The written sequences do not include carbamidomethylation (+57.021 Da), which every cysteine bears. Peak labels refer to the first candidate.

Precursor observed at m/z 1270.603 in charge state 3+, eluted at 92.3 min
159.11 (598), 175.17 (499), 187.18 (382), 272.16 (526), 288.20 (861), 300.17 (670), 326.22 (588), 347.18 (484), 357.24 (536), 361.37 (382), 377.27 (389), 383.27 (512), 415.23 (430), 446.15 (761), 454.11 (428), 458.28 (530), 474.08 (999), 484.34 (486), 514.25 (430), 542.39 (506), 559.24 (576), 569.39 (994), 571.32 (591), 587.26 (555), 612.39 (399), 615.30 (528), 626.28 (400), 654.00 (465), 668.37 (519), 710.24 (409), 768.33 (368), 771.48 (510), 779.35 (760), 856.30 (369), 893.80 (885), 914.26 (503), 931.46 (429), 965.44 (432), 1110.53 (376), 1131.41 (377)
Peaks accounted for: [(159.11, "immonium W"), (175.17, "y1"), (288.20, "b3"), (347.18, "y3"), (474.08, "b4"), (484.34, "y4"), (571.32, "y5"), (587.26, "b5"), (771.48, "y7"), (931.46, "y8"), (1131.41, "y10")]
Sequence: TADWIVDLGPEGGSGGGEILVAGTPETVAECEASHTAR
Confidence: strong, 90%
Modifications: only the fixed ones
Formula: C161H253N45O60S
Calculated mass: 3808.7850 Da
Explained intensity: 30%
Bonds covered: 10 of 37
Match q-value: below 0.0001
Observed mass: 3808.787 Da

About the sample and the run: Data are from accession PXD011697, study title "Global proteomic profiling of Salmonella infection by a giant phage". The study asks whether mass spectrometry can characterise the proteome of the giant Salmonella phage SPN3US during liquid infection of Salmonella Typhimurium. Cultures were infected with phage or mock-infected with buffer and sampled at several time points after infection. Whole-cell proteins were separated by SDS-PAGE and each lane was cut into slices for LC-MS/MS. Experimental condition: organism: Salmonella enterica serovar Typhimurium; material: cells; medium: M9CA medium with glucose. Peptides were generated by digestion with trypsin. The instrument in this experiment was Orbitrap Fusion Lumos. Low-resolution MS/MS; allow 0.5 m/z on fragment masses.